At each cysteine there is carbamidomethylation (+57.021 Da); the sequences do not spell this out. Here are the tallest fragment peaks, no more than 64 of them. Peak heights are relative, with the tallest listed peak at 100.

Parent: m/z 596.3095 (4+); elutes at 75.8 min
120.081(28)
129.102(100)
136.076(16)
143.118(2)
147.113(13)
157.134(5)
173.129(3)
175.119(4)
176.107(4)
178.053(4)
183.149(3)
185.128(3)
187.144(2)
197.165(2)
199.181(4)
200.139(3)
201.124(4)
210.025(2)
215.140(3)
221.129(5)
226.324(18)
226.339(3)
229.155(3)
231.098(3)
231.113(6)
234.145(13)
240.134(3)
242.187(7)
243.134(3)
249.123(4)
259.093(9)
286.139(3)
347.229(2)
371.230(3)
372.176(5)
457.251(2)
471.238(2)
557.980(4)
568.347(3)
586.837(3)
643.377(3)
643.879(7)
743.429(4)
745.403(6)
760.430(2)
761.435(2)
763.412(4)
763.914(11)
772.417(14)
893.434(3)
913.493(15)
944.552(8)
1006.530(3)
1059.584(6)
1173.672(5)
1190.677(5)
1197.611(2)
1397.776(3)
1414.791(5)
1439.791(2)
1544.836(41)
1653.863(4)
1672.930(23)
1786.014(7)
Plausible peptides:
1) FTVPFHQALSGFHPAPLCSIR	90%
Modifications: only the fixed ones
Calculated mass: 2381.2103 Da
Precursor mass error: -0.6 ppm
Explained intensity: 15%
Bond coverage: 6 of 20
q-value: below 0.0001
Precursor neutral mass: 2381.209 Da
Order not fixed by the main ion series: F1-T2, V3-H6, Q7-G11, F12-H13, P14-A15, P16-I20
Marked peaks:
  120.081 F immonium
  175.119 y1
  221.129 a2
  231.113 b2-H2O
  249.123 b2
  457.251 y8++
  745.403 y6
  913.493 y8
  1197.611 y10
  1653.863 y15

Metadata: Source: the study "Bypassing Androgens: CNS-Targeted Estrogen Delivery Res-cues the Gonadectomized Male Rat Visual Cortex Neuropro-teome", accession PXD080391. Organism(s): Rattus norvegicus. Conditions of this sample: strain: Brown Norway; material: visual cortex. The protease here was trypsin. The instrument was Orbitrap Exploris 480.